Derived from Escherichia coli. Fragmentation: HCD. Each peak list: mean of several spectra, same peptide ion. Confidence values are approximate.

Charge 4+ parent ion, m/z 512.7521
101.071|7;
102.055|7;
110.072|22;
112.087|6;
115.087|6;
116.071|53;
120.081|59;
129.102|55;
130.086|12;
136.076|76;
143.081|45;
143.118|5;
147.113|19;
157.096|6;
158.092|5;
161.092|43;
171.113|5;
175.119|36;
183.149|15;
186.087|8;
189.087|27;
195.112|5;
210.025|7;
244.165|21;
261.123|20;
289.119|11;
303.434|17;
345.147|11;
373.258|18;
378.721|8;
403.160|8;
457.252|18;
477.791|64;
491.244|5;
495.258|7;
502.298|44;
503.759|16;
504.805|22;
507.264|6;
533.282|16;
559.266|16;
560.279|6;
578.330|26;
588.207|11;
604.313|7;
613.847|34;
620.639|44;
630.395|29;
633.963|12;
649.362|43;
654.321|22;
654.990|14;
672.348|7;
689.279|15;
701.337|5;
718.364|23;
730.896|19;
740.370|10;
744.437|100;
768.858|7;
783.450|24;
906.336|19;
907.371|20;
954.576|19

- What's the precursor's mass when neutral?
  Taking the proton mass 1.00728 off the m/z and then multiplying by 4 gives 2046.979 Da.

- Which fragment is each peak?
  y1 +R 175.12, y3 +VV 373.26, y4 +E 502.30, y5 +K 630.40, y6 +N 744.44, y8 +PL 954.58, y8++ 477.79, y10++ +SN 578.33, y11++ +A 613.85, y12++ +A 649.36, y13++ +Y 730.90, y14+++ +H 533.28, y16+++ +M[Oxidation]D 620.64, y17+++ +T 654.32, b2 +ST 189.09, b5 +M[Oxidation]DH 588.21, y1-NH3 158.09, a2 161.09, internal AA-CO 115.09, internal AA 143.08, immonium E 102.06, immonium H 110.07, immonium R-NH3 112.09, immonium Y 136.08

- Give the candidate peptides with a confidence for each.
  STM[Oxidation]DHYAASNPLNKEVVR
Est. probability: 0.99

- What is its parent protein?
  Cytochrome bd-I ubiquinol oxidase subunit 2 (cydB, P0ABK2), residues 233 to 250.

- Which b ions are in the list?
  b2 and b5.